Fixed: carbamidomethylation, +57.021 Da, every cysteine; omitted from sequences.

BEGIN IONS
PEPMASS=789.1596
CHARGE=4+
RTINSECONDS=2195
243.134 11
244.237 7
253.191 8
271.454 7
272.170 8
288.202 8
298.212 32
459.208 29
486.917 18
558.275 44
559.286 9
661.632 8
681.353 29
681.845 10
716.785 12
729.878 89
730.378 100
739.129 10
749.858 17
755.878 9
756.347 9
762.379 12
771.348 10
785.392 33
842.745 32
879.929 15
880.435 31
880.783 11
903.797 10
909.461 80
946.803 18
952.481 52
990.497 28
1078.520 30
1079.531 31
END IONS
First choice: ALIESLNQKPQTAGDQPPPTDTTHATHRK via the M+1 peak
Reliability: very likely, 90%
Competing matches: nothing close
Modifications: none
Molecular formula: C134H218N42O46
Theoretical neutral mass: 3151.6010 Da
Explained intensity: 64%
Source protein: DnaJ homolog subfamily B member 12 (DNAJB12, Q9NXW2)
Neutral mass: 3152.609 Da (M+1 peak)
Residues the ladder does not order: A1-I3, N7-K9, P10-A13, G14-Q16, P18-K29
Marked peaks:
* 681.353 = y12(2+)
* 729.878 = y13(2+)
* 486.917 = y13(3+)
* 879.929 = y16(2+)
* 1078.520 = y20(2+)
* 842.745 = y23(3+)
* 880.435 = y24(3+)
* 909.461 = y25(3+)
* 952.481 = y26(3+)
* 298.212 = b3
* 785.392 = y14-NH3(2+)
* 243.134 = internal-IE
* 730.378 = y13(2+) iso1

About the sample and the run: Organism(s): Homo sapiens. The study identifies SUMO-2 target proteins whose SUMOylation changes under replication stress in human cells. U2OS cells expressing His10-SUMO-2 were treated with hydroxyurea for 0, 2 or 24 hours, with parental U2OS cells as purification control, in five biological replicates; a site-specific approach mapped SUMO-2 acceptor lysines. The sample: strain: U2OS; treatment: hydroxyurea; time: 24 h; extract: His10-SUMO-2 conjugate purification (denaturing). The digestion used trypsin. The data were collected using HCD fragmentation.